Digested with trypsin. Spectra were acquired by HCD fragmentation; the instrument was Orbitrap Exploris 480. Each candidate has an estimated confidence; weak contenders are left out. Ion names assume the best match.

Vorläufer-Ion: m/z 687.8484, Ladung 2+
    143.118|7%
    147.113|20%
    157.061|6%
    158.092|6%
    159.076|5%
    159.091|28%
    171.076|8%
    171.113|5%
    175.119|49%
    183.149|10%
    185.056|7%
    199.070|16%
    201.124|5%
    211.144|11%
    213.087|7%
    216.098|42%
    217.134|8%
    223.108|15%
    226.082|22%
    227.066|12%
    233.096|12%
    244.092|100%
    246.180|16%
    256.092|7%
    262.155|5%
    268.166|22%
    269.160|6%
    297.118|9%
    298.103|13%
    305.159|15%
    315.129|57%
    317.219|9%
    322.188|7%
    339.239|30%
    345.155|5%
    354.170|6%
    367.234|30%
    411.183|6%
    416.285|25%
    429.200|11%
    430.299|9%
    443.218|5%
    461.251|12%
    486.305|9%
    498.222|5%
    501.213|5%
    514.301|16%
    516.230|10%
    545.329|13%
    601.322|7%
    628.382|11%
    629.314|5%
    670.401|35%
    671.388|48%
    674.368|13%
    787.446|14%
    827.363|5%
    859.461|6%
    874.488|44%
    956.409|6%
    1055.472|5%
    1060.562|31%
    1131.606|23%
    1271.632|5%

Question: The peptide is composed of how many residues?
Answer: A total of 12 residues.

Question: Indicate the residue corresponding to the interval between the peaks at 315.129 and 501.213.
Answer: A difference of 186.084 is observed; it matches tryptophan (W), residue mass 186.079.

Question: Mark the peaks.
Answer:
ion	m/z
y1 +K	147.11
y2 +V	246.18
y4 +GI	416.29
y5 +E	545.33
y6 +E	674.37
y7 +L	787.45
y8 +S	874.49
y9 +W	1060.56
y10 +A	1131.61
b2 +NE	244.09
b3 +A	315.13
b4 +W	501.21
b2-H2O	226.08
b2-NH3	227.07
b3-H2O	297.12
b3-NH3	298.10
a2	216.10
int(GI-CO)	143.12
int(GI)	171.11
int(SL)	201.12
int(AWS)	345.16
int(LEEG)	429.20
Imm-W	159.09

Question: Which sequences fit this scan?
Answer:
1. NEAWSLEEGIVK | 99%

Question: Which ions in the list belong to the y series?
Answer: y1, y2, y4, y5, y6, y7, y8, y9 and y10.

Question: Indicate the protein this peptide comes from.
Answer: Peptidase (tldD, Q1LPP9), residues 53 to 64.

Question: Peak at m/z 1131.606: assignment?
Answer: The ion y10 accounts for m/z 1131.606: the last 10 residues (AWSLEEGIVK), charge 1+.

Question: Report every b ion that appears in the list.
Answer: b2, b3 and b4.